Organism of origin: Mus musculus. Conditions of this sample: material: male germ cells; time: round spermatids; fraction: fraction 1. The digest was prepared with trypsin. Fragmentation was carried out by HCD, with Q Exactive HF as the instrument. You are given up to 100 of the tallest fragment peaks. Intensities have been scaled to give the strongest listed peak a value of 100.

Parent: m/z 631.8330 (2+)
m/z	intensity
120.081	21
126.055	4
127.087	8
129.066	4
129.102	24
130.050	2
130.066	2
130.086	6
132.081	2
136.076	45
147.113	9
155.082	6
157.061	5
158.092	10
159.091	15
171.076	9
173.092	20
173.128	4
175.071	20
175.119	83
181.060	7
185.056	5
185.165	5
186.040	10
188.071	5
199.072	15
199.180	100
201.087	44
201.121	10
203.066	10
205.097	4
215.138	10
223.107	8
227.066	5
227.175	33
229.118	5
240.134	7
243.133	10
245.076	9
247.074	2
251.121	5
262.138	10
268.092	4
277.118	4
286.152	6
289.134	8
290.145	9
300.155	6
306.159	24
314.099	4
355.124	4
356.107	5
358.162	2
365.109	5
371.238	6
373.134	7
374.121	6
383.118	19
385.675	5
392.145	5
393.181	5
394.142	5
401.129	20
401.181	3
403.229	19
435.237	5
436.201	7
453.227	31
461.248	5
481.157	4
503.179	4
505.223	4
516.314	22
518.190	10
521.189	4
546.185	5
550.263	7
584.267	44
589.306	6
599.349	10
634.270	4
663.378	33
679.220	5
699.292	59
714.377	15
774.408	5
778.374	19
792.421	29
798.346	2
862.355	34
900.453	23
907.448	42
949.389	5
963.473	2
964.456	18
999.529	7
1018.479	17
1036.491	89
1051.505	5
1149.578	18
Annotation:
y_1 +R: 175.119
y_2 +D: 290.145
y_3 +I: 403.229
y_4 +I: 516.314
y_5 +F: 663.378
y_6 +E: 792.421
y_7 +D: 907.448
y_8 +E: 1036.491
y_9 +L: 1149.578
b_2 +LL: 227.175
y_1-NH3: 158.092
y_6-H2O: 774.408
y_8-H2O: 1018.479
a_2: 199.180
internal ID-CO: 201.121
internal LE-CO: 215.138
internal ED-H2O: 227.066
internal ID: 229.118
internal LE: 243.133
internal ED: 245.076
internal EF: 277.118
internal EDE-H2O: 356.107
internal LED: 358.162
internal EDE: 374.121
internal DEF: 392.145
internal EDEF: 521.189
imm. F: 120.081
Rank 1: LLEDEFIIDR (confident)
Mods: none
Elemental formula: C57H91N13O19
Monoisotopic mass: 1261.6554 Da
Explained intensity: 43%
Bond coverage: 9 of 9
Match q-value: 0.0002
Precursor neutral mass: 1261.651 Da